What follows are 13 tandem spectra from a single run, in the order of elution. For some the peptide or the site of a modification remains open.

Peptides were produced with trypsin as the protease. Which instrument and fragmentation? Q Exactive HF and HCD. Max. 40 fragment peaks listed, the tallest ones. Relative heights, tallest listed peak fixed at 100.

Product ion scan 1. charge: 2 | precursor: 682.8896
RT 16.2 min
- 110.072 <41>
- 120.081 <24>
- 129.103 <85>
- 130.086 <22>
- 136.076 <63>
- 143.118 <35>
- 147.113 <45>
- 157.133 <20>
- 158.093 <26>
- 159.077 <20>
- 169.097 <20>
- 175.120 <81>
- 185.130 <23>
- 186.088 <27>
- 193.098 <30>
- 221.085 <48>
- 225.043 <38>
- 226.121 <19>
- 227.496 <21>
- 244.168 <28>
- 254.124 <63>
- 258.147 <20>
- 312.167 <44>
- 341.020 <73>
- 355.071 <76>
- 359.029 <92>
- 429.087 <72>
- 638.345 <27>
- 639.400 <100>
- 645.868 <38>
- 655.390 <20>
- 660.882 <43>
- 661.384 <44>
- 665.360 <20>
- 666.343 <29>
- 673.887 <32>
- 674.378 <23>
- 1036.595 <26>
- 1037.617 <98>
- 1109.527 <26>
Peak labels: 175.120 = y(1) | 1037.617 = y(10) | 1036.595 = b(9) | 158.093 = y(1)-NH3 | 312.167 = y(3)-NH3 | 673.887 = prec-H2O^2+ | 674.378 = prec-NH3^2+
Suggested sequence: [Carbamidomethyl]-NRPQIIVGTPGR (prob. 0.25)

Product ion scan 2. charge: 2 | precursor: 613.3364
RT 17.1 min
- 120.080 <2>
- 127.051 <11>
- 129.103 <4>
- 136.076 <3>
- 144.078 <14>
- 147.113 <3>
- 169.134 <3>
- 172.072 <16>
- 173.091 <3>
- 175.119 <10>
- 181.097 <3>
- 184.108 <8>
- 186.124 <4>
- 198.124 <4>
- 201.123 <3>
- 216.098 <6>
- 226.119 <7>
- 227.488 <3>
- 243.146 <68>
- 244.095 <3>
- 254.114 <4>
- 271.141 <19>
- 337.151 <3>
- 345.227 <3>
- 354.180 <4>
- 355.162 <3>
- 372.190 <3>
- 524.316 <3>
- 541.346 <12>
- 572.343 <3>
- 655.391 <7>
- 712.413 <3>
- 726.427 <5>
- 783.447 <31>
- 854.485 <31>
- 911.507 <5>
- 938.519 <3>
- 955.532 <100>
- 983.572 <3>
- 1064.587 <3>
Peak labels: 175.119 = y(1) | 345.227 = y(3) | 541.346 = y(5) | 655.391 = y(6) | 726.427 = y(7) | 783.447 = y(8) | 854.485 = y(9) | 955.532 = y(10) | 172.072 = b(1) | 271.141 = b(2) | 372.190 = b(3) | 524.316 = y(5)-NH3 | 254.114 = b(2)-NH3 | 354.180 = b(3)-H2O | 355.162 = b(3)-NH3 | 144.078 = a(1) | 243.146 = a(2) | 173.091 = int. TA | 201.123 = int. VT
Suggested sequence: [Carbamidomethyl]-NVTAGANPVGIR (prob. 0.85)
Backbone bonds with an ion: 9 of 11
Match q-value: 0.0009

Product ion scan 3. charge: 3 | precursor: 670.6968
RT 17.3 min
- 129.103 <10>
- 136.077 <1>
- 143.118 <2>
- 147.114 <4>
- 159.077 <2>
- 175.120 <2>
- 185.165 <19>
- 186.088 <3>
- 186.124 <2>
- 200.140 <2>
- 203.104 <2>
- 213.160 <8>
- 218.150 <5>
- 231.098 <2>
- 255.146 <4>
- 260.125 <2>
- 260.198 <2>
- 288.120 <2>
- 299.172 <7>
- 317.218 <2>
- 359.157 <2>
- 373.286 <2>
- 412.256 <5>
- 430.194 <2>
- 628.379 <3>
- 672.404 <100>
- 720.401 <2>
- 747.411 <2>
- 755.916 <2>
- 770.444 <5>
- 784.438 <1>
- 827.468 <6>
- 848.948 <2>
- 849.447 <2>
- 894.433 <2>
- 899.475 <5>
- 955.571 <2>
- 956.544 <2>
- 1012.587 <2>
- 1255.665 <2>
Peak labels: 147.114 = y(1) | 218.150 = y(2) | 317.218 = y(3) | 827.468 = y(7) | 955.571 = y(8) | 1012.587 = y(9) | 1255.665 = y(11) | 720.401 = y(13)^2+ | 784.438 = y(14)^2+ | 848.948 = y(15)^2+ | 899.475 = y(16)^2+ | 213.160 = b(2) | 129.103 = y(1)-H2O | 200.140 = y(2)-H2O | 185.165 = a(2) | 299.172 = int. ALN | 359.157 = int. TEQ | 430.194 = int. TEQA | 849.447 = y(15)^2+ isotope
Suggested sequence: VLTEQALNEGKPE[Carbamidomethyl]NIVAK (prob. 0.60); else VLTEQALNEGK[Carbamidomethyl]PENIVAK (prob. 0.05)

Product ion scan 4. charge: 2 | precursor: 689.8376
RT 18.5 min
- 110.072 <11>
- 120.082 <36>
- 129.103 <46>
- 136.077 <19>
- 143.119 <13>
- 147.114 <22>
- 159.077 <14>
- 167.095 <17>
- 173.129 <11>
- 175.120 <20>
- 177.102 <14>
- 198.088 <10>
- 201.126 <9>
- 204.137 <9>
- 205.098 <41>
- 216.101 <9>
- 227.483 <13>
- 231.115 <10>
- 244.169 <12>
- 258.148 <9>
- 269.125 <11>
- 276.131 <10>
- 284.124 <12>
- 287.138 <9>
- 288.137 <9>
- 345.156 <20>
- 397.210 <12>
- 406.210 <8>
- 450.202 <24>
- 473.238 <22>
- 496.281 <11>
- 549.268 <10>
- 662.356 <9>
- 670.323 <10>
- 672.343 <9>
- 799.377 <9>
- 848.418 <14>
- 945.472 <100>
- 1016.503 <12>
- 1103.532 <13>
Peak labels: 147.114 = y(1) | 662.356 = y(5) | 848.418 = y(7) | 945.472 = y(8) | 473.238 = y(8)^2+ | 1016.503 = y(9) | 205.098 = b(2) | 276.131 = b(3) | 1103.532 = b(11) | 129.103 = y(1)-H2O | 258.148 = y(2)-H2O | 345.156 = b(4)-H2O | 177.102 = a(2) | 159.077 = int. AS | 284.124 = int. PGE | 287.138 = int. GASA | 288.137 = int. VM[Carbamidomethyl] | 670.323 = int. PGEVVM[Carbamidomethyl] | 120.082 = F immonium
Suggested sequence: FGASAPGEVVM[Carbamidomethyl]EK (prob. 0.50); else FGASAPGEVVME[Carbamidomethyl]K (prob. 0.15); else FGASAPGE[Carbamidomethyl]VVMEK (prob. 0.05)

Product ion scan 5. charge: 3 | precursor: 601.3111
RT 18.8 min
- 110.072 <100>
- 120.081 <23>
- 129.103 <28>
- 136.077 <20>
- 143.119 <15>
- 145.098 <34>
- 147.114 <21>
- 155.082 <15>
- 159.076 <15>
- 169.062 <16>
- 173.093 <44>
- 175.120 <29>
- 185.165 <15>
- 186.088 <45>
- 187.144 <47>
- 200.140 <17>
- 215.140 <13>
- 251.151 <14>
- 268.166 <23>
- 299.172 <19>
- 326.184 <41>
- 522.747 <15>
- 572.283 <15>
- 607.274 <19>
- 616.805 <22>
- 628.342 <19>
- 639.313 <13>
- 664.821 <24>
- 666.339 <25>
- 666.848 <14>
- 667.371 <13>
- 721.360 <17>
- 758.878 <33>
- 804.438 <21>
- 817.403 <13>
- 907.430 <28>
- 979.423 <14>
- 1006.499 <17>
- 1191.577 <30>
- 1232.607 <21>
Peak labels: 326.184 = y(3) | 667.371 = y(6) | 804.438 = y(7) | 1232.607 = y(11) | 616.805 = y(11)^2+ | 666.339 = y(12)^2+ | 758.878 = y(14)^2+ | 173.093 = b(2) | 721.360 = y(13)-H2O^2+ | 155.082 = b(2)-H2O | 268.166 = b(3)-H2O | 145.098 = a(2) | 186.088 = int. GQ | 187.144 = int. TI-CO | 215.140 = int. TI | 251.151 = int. HI | 299.172 = int. IGQ | 110.072 = H immonium
Suggested sequence: ATIGQVGNEQHELVHIG (prob. 0.90)
Backbone bonds with an ion: 7 of 16
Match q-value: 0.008
Peptide ends: one end was not made by the enzyme

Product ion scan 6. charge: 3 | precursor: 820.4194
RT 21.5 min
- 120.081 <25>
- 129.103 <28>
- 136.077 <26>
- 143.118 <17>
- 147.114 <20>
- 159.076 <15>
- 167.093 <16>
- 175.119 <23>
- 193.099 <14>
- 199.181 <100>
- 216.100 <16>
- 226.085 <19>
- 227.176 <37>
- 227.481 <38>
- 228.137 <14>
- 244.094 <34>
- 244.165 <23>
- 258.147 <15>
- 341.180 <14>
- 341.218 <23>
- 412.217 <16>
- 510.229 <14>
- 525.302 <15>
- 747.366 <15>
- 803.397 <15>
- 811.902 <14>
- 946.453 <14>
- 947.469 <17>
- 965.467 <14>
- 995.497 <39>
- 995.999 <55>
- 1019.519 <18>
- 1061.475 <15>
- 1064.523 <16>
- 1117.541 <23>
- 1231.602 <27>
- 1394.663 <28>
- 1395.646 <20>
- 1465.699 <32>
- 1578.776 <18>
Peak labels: 147.114 = y(1) | 946.453 = y(7) | 1061.475 = y(8) | 1231.602 = y(10) | 1394.663 = y(11) | 1465.699 = y(12) | 1578.776 = y(13) | 995.497 = y(18)^2+ | 227.176 = b(2) | 341.218 = b(3) | 129.103 = y(1)-H2O | 258.147 = y(2)-NH3 | 199.181 = a(2) | 216.100 = int. NE-CO | 226.085 = int. NE-H2O | 228.137 = int. IN | 244.094 = int. NE | 412.217 = int. PTAAA | 525.302 = int. PTAAAL | 136.077 = Y immonium | 995.999 = y(18)^2+ isotope
Suggested sequence: IINEPTAAALAYGLDKQD[Carbamidomethyl]QDQK (prob. 0.20); else IINEPTAAALAYGLDKQDQD[Carbamidomethyl]QK (prob. 0.20)

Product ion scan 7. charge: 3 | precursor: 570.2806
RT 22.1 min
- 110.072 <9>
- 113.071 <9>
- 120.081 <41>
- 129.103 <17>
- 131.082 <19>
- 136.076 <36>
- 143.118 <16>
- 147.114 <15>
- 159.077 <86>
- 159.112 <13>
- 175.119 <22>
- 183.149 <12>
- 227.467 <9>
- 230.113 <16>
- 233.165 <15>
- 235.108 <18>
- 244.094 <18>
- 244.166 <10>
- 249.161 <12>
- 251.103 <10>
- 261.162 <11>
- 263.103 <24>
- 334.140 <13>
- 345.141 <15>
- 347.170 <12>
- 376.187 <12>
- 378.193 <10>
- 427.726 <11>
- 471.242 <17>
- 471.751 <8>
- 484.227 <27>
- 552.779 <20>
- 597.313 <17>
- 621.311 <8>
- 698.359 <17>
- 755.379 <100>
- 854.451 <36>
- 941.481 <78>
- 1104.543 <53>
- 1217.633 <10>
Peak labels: 175.119 = y(1) | 347.170 = y(2) | 484.227 = y(3) | 597.313 = y(4) | 698.359 = y(5) | 755.379 = y(6) | 378.193 = y(6)^2+ | 854.451 = y(7) | 427.726 = y(7)^2+ | 941.481 = y(8) | 471.242 = y(8)^2+ | 1104.543 = y(9) | 552.779 = y(9)^2+ | 1217.633 = y(10) | 159.077 = b(2) | 230.113 = b(3) | 345.141 = b(4) | 131.082 = a(2) | 233.165 = int. FL-CO | 235.108 = int. DF-CO | 244.094 = int. GAD | 251.103 = int. YS | 261.162 = int. FL | 263.103 = int. DF | 334.140 = int. ADF | 376.187 = int. DFL | 110.072 = H immonium | 120.081 = F immonium | 136.076 = Y immonium
Suggested sequence: TGADFLYSVGTLHD[Carbamidomethyl]R (prob. 0.80); else TGADFLYSVGTLH[Carbamidomethyl]DR (prob. 0.05)

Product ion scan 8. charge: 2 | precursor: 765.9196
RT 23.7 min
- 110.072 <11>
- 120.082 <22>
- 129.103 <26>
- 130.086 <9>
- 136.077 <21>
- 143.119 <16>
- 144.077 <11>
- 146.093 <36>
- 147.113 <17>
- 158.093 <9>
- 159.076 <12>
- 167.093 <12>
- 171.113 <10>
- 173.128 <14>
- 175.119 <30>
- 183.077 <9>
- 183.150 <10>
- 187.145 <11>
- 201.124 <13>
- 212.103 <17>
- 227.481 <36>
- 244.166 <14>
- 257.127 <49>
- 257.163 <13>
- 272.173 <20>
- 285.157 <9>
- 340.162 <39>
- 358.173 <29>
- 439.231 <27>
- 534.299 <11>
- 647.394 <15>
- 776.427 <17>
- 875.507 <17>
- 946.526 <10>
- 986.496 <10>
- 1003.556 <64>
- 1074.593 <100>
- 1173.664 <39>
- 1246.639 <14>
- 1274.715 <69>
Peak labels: 175.119 = y(1) | 272.173 = y(2) | 534.299 = y(4) | 647.394 = y(5) | 776.427 = y(6) | 875.507 = y(7) | 946.526 = y(8) | 1003.556 = y(9) | 1074.593 = y(10) | 1173.664 = y(11) | 1274.715 = y(12) | 257.127 = b(2) | 358.173 = b(3) | 158.093 = y(1)-NH3 | 340.162 = b(3)-H2O | 439.231 = b(4)-H2O | 143.119 = int. VA-CO | 171.113 = int. VA | 173.128 = int. TV-CO | 201.124 = int. TV | 136.077 = Y immonium
Suggested sequence: [Carbamidomethyl]-AQTVAGAVELYVPR (prob. 0.65)

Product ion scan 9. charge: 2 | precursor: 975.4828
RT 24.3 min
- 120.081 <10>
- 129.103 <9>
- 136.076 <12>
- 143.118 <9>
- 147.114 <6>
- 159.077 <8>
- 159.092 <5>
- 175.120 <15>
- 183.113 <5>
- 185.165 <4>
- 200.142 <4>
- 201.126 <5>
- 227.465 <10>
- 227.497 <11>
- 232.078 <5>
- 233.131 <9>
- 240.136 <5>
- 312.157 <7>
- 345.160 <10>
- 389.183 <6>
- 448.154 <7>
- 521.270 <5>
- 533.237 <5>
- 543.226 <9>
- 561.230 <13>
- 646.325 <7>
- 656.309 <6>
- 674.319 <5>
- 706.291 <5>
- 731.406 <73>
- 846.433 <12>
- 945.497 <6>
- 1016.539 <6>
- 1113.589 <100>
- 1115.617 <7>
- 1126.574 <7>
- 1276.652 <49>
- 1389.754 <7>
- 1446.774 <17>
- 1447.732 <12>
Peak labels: no ion series assigned
Suggested sequence: no peptide assigned

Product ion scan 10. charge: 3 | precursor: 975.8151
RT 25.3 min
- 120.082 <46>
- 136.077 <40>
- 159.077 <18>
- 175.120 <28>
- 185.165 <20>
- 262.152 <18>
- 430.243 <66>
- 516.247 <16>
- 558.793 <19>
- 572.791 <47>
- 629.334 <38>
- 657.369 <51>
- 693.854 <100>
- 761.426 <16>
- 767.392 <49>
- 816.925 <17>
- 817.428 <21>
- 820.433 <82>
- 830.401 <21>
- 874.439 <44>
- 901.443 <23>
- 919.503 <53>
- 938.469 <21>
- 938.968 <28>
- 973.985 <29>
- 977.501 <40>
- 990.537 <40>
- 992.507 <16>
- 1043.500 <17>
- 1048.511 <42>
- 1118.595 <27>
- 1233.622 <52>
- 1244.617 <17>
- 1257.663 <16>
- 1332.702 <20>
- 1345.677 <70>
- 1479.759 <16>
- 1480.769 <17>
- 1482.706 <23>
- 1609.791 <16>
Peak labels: 175.120 = y(1) | 430.243 = y(4) | 830.401 = y(7) | 901.443 = y(8) | 1048.511 = y(9) | 1345.677 = y(12) | 1043.500 = b(12) | 516.247 = y(9)-NH3^2+ | 185.165 = a(2) | 120.082 = F immonium | 136.077 = Y immonium
Suggested sequence: LVAGGTADDSVGYFVQPTVFAD[Carbamidomethyl]VEPSAR (prob. 0.25); else LVAGGTADDSVGYFVQPTVFADVE[Carbamidomethyl]PSAR (prob. 0.15)

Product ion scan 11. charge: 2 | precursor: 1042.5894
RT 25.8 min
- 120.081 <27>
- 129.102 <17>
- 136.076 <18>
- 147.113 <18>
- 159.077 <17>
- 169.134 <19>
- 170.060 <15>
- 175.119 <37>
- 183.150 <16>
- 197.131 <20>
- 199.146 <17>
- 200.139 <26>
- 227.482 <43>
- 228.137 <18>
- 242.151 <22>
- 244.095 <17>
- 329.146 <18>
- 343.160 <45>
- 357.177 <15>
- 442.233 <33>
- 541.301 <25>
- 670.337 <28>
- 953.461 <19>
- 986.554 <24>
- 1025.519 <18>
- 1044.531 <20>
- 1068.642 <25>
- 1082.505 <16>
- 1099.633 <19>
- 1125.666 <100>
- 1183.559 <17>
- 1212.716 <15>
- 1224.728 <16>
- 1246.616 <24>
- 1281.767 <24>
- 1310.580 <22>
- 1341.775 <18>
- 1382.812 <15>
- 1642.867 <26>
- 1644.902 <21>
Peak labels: 175.119 = y(1) | 1125.666 = y(10) | 1224.728 = y(11) | 1281.767 = y(12) | 1382.812 = y(13) | 1644.902 = y(15) | 199.146 = b(2) | 357.177 = int. LQD | 120.081 = F immonium
Suggested sequence: VVLQDFTGVPVVVD[Carbamidomethyl]LASLR (prob. 0.35)

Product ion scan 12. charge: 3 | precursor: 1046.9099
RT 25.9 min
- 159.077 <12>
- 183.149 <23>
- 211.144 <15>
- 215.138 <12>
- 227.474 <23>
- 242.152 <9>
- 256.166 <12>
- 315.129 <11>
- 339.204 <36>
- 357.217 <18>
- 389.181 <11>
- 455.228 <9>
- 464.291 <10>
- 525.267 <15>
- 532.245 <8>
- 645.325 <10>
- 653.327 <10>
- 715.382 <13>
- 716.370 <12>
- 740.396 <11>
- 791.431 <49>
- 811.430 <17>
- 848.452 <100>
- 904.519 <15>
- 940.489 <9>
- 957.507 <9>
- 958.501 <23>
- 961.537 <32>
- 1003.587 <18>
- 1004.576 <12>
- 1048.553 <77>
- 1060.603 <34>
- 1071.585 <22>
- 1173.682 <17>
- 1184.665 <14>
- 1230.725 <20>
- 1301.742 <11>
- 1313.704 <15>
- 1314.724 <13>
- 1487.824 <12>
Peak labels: 464.291 = y(4) | 848.452 = y(7) | 961.537 = y(8) | 1060.603 = y(9) | 1173.682 = y(10) | 1230.725 = y(11) | 1301.742 = y(12) | 1487.824 = y(14) | 256.166 = b(3) | 357.217 = b(4) | 740.396 = b(8) | 811.430 = b(9) | 958.501 = b(10) | 1071.585 = b(11) | 1184.665 = b(12) | 1313.704 = b(13) | 904.519 = y(17)-H2O^2+ | 339.204 = b(4)-H2O | 940.489 = b(10)-H2O | 183.149 = int. PI-CO | 211.144 = int. PI | 215.138 = int. IT | 242.152 = int. IQ | 315.129 = int. QGE | 455.228 = int. PNTAA | 525.267 = int. PIQGE
Suggested sequence: AAITPNTAAFLIEPIQGEAGIVIPTE[Carbamidomethyl]GFLK (prob. 0.65)

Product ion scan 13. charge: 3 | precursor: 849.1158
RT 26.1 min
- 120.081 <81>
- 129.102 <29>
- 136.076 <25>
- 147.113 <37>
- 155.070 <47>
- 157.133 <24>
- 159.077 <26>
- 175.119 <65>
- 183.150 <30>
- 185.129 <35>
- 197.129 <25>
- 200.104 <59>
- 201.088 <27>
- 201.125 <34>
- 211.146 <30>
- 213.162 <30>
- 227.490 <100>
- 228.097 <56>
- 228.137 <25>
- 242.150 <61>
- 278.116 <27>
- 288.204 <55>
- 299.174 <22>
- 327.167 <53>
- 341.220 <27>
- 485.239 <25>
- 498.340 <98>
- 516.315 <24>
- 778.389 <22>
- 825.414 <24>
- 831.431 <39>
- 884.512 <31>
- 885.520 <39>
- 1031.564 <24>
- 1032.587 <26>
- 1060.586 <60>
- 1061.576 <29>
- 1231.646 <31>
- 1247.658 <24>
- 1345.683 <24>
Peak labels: 175.119 = y(1) | 288.204 = y(2) | 498.340 = y(4) | 884.512 = y(8) | 185.129 = b(2) | 485.239 = b(5) | 1032.587 = b(10)-H2O | 157.133 = a(2) | 299.174 = int. LAN | 120.081 = F immonium | 885.520 = y(8) isotope
Suggested sequence: ALANDPEILLM[Oxidation]DEAFSALDPLIR picked at isotope +2 (prob. 0.65)